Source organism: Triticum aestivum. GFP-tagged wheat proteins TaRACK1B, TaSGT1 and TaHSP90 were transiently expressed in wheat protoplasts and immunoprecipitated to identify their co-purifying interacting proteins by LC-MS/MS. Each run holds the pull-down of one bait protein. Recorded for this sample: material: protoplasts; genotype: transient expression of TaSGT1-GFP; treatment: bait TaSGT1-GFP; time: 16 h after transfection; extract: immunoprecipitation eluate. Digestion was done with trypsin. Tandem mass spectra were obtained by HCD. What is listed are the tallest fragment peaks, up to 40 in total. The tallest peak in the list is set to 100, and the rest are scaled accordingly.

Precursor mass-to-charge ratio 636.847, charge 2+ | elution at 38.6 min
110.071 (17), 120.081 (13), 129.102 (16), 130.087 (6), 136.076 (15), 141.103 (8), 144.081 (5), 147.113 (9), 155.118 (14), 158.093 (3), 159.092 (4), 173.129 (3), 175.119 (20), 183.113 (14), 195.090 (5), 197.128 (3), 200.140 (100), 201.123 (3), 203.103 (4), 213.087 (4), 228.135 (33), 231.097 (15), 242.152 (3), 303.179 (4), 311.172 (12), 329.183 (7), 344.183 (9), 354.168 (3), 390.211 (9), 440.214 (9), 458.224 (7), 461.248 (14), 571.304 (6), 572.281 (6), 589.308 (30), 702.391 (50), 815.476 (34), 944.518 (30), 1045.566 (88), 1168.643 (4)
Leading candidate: NITEIIQASGAR
Posterior probability: 99%
Mods: none
Monoisotopic mass: 1271.6834 Da
Cleavages seen: 9 of 11
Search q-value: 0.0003
Residues whose order the peaks leave open: N1-I2, G10-A11
Assignments: 158.093 -> y1-NH3, 175.119 -> y1, 200.140 -> a2, 203.103 -> int. TE-CO, 213.087 -> int. TE-H2O, 228.135 -> b2, 231.097 -> int. TE, 242.152 -> int. IQ, 303.179 -> y3, 311.172 -> b3-H2O, 329.183 -> b3, 344.183 -> int. ITE, 390.211 -> y4, 440.214 -> b4-H2O, 458.224 -> b4, 461.248 -> y5, 572.281 -> y6-NH3, 589.308 -> y6, 702.391 -> y7, 815.476 -> y8, 944.518 -> y9, 1045.566 -> y10